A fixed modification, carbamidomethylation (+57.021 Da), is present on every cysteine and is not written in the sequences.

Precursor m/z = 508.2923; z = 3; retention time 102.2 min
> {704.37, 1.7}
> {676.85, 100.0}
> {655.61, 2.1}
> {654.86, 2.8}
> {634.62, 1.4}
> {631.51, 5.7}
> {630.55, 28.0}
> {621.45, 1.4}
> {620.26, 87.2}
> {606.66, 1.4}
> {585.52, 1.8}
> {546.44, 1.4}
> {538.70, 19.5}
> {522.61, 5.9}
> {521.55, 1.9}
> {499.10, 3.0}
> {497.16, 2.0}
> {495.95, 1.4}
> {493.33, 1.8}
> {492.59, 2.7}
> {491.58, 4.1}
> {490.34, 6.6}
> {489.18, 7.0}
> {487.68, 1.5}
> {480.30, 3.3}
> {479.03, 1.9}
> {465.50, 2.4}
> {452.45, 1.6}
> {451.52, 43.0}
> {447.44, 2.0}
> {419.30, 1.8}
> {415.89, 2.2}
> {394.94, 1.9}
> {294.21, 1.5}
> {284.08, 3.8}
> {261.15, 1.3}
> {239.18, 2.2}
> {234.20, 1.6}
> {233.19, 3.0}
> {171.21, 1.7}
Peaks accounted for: [(284.08, "b3"), (451.52, "y11 3+"), (480.30, "y8-H2O 2+"), (538.70, "y9 2+"), (620.26, "y5"), (621.45, "y5 M+1"), (676.85, "y11 2+")]
Proposed sequence: GIIYVDEIDK[+8.0142]IAR[+10.0083] (highly likely)
Modifications: a heavy SILAC label on K10 and a heavy SILAC label on R13 | Molecular formula: C56[13C]12H113N11[15N]6O21 | Monoisotopic mass: 1521.8522 Da | Mass error: +1.9 ppm | Share of listed intensity explained: 70% | Cleavages seen: 4 of 12 | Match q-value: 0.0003 | Source protein: ATP-dependent Clp protease ATP-binding subunit ClpX (clpX, A6QHK8) | Organism: Staphylococcus aureus | Precursor neutral mass: 1521.855 Da | Order not fixed by the main ion series: G1-I2, V5-I8, D9-R13

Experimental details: The sample under study is from Staphylococcus aureus subsp. aureus str. Newman. The protein sample was treated with trypsin for digestion. Which fragmentation method? CID. The fragment scans are low resolution (about ±0.5 m/z).